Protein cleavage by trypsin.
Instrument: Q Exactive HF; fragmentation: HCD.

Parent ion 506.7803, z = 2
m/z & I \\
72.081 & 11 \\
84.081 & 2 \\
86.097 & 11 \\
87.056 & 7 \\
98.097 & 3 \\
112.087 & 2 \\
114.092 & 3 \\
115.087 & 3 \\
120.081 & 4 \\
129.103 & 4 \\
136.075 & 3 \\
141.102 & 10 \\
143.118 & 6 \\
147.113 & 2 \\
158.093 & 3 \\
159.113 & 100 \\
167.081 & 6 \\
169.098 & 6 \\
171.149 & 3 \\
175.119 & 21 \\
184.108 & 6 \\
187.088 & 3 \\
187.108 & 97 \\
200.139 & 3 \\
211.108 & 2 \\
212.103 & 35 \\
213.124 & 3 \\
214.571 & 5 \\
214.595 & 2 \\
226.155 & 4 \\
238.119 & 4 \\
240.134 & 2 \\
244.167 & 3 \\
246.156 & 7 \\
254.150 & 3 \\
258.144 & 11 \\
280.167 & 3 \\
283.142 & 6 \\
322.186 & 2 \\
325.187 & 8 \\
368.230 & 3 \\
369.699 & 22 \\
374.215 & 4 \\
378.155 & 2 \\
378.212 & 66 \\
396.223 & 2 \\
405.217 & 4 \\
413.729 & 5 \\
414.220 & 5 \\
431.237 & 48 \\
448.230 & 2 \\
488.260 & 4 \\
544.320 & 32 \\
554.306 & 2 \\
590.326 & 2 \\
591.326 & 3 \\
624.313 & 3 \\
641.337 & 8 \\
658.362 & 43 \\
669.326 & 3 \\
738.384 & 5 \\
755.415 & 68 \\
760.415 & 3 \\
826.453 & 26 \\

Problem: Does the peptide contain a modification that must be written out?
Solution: No, none.

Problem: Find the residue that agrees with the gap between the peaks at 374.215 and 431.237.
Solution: The peaks are 57.022 apart, matching glycine (G) with residue mass 57.021.

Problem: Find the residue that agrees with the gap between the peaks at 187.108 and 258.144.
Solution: The peaks are 71.036 apart, matching alanine (A) with residue mass 71.037.

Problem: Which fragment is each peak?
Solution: imm(V) 72.081; imm(L/I) 86.097; imm(N) 87.056; imm(R-NH3) 112.087; y1-NH3 158.093; a2 159.113; b2-H2O 169.098; y1 175.119; internal-PN-CO 184.108; b2 187.108; internal-PN 212.103; b3-H2O 240.134; y2 246.156; b3 258.144; internal-APN 283.142; internal-PNL 325.187; y7-NH3^2 369.699; y3 374.215; y7^2 378.212; internal-APNL 396.223; y8-NH3^2 405.217; y8^2 413.729; y4 431.237; y5 544.320; y6-NH3 641.337; y6 658.362; y7-NH3 738.384; y7 755.415; y8 826.453

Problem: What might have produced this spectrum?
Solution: SVAPNLGQAR
P(correct): 99%